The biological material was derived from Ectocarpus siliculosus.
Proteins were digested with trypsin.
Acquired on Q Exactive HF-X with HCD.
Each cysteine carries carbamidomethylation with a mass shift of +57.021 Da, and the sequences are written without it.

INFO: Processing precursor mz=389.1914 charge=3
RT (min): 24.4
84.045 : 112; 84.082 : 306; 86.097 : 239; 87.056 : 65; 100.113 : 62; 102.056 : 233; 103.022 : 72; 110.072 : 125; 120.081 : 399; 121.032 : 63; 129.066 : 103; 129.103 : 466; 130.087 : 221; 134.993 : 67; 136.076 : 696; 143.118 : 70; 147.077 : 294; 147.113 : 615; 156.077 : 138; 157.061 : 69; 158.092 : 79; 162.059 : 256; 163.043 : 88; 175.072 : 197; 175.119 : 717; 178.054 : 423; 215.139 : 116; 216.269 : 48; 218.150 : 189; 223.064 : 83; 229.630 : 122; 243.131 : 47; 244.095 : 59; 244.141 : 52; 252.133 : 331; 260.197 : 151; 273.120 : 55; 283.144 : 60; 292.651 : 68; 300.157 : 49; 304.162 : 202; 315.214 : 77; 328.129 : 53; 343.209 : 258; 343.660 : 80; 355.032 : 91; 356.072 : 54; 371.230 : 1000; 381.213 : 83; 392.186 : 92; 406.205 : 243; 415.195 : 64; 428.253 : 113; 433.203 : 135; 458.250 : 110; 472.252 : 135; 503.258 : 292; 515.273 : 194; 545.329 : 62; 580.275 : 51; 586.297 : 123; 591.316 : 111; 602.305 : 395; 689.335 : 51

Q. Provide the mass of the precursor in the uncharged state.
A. Multiplying (m/z − 1.00728) by 3 gives a neutral mass of 1164.552 Da.

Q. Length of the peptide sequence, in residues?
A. It has 9 residues.

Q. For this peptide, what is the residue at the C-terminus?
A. Arginine [R].

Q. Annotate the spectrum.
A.
* 84.045 = immonium E-H2O
* 87.056 = immonium N
* 102.056 = immonium E
* 120.081 = immonium F
* 158.092 = y1-NH3
* 175.119 = y1
* 244.141 = b2
* 304.162 = y2
* 315.214 = a3
* 343.209 = b3
* 415.195 = y3-H2O
* 433.203 = y3
* 472.252 = b4
* 580.275 = y4
* 586.297 = b5

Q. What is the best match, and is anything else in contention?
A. RSVENFEER
Match confidence: 99%
Also possible: none
Probably mixed in: SSSGPWR (2+, m/z 388.69): b2 175.072, y3 458.250, y4 515.273, y5 602.305, y6 689.335